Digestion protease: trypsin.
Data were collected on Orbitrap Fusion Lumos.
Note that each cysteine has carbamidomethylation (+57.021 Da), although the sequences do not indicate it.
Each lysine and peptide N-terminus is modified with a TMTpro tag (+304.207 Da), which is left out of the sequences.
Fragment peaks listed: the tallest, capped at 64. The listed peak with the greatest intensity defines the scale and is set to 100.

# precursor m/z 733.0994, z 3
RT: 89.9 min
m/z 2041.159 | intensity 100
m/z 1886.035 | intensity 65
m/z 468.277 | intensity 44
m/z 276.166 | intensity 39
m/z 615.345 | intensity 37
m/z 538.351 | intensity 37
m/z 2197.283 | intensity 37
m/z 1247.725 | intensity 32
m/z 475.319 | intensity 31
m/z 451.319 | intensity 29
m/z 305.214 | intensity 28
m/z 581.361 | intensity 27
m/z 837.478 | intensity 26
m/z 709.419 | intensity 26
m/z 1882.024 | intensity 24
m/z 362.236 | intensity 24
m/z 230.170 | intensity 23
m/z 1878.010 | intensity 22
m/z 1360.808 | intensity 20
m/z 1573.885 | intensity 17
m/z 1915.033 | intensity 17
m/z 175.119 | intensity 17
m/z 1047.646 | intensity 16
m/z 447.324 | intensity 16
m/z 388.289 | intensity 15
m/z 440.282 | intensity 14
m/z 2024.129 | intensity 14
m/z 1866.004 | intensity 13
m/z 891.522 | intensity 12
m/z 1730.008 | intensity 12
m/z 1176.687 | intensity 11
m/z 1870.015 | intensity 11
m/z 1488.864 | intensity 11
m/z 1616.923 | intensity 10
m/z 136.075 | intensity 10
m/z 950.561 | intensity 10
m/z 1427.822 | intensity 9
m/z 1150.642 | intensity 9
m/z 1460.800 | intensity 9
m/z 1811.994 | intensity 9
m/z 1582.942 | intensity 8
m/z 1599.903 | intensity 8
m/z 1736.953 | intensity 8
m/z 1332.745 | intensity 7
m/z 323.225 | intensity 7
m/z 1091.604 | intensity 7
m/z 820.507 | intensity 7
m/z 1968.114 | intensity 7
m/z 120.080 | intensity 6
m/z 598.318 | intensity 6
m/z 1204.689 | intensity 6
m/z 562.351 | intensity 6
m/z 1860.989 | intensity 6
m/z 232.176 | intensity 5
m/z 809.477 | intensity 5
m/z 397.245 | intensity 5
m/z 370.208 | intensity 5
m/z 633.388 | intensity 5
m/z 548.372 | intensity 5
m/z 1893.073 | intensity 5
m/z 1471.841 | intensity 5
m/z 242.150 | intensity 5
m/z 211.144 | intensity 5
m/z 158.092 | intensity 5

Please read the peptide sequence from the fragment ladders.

Converting the precursor at m/z 733.0994 (3+) to neutral mass gives 2196.276 Da.

With water plus a proton (19.018) as the starting point, the y ladder from the C-terminus reads:
y1 175.119: +156.101 = R
y2 276.166: +101.047 = T
y(n) 615.345: +339.179 = an unresolved gap
y(n) 1047.646: +432.301 = K(+304.21)
y(n) 1176.687: +129.041 = E
y(n) 1247.725: +71.038 = A
y(n) 1360.808: +113.083 = L/I
y(n) 1488.864: +128.056 = Q
y(n) 1616.923: +128.059 = Q
y(n) 1730.008: +113.085 = L/I
How far from the last y ion to MH+? 467.28 = Y with the terminal +304.21

Starting from a proton (1.007), the b series reads from the N-terminus:
b1 468.277: +467.270 = Y with the terminal +304.21
b2 581.361: +113.084 = L/I
b3 709.419: +128.058 = Q
b4 837.478: +128.059 = Q
b5 950.561: +113.083 = L/I
b7 1150.642: +200.081 = a gap that fits A + E (order open)
b8 1582.942: +432.300 = K(+304.21)

The steps fix YLQQLAEK<339.179>TR, where a mass stands for residues that they leave open. Each L may be isoleucine.

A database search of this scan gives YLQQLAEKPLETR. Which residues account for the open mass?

- PLE: calculated 339.179, observed 339.179
Peptide mass: 2196.276 Da (calculated).

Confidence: very high, 99%
Peaks accounted for:
- 136.075: Imm-Y
- 158.092: y(1)-NH3
- 175.119: y(1)
- 276.166: y(2)
- 305.214: whole tag
- 370.208: int. LQQ
- 440.282: a(1)
- 468.277: b(1)
- 581.361: b(2)
- 598.318: y(5)-NH3
- 615.345: y(5)
- 633.388: int. AEK
- 709.419: b(3)
- 809.477: a(4)
- 837.478: b(4)
- 950.561: b(5)
- 1047.646: y(6)
- 1150.642: b(7)
- 1176.687: y(7)
- 1247.725: y(8)
- 1360.808: y(9)
- 1471.841: y(10)-NH3
- 1488.864: y(10)
- 1582.942: b(8)
- 1599.903: y(11)-NH3
- 1616.923: y(11)
- 1730.008: y(12)
- 2197.283: p